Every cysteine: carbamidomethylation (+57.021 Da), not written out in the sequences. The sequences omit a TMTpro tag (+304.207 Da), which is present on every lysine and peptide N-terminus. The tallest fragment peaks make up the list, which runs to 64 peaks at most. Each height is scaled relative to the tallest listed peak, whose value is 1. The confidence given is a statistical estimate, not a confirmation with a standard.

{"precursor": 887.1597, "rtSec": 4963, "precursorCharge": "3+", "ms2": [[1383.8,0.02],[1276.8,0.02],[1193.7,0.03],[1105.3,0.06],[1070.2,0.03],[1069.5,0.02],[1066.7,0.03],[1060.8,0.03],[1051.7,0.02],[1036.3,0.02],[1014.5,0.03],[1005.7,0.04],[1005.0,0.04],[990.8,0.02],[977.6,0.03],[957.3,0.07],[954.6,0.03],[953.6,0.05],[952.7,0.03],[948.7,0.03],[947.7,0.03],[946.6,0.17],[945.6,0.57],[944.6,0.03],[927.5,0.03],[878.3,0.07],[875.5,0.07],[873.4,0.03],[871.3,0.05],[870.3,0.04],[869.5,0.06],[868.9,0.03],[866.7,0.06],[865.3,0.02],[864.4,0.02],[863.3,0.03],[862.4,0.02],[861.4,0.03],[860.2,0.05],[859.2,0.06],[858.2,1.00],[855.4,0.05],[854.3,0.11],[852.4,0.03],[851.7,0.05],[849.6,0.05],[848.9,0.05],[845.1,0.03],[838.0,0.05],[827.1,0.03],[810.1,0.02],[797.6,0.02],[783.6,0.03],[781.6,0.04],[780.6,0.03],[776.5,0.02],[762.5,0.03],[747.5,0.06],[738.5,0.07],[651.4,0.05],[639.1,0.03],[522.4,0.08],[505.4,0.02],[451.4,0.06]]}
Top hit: SLNQPTPPPM[Oxidation]PILSQSEAK [confident, 99%]
Molecular formula: C105[13C]14H197N25[15N]4O36S
Mass error: +0.9 ppm
Backbone bonds with an ion: 10 of 18
Source protein: Microtubule-actin cross-linking factor 1 (Macf1, D3ZHV2)
Observed mass: 2658.457 Da
Order not shown by the fragments: S1-Q4, P5-T6, P7-M10, P11-I12
Interpreted peaks: 451.4 -> y1+, 522.4 -> y2+, 651.4 -> y3+, 738.5 -> y4+, 866.7 -> y5+, 953.6 -> y6+, 1066.7 -> y7+, 1276.8 -> y9+, 639.1 -> y9++, 858.2 -> y13++, 747.5 -> b4+, 945.6 -> b6+, 1383.8 -> b10+, 854.3 -> b13++, 946.6 -> b6+ isotope, 954.6 -> y6+ isotope

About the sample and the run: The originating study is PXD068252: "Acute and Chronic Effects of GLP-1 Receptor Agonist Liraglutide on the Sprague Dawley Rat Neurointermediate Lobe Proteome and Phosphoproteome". Organism: Rattus norvegicus. Experimental condition: material: neurointermediate lobe of pituitary; strain: Sprague Dawley; fraction: 10. Protease used: trypsin. The instrument in this experiment was Orbitrap Fusion Lumos; ions were fragmented by CID. The fragment scans are low resolution (about ±0.5 m/z).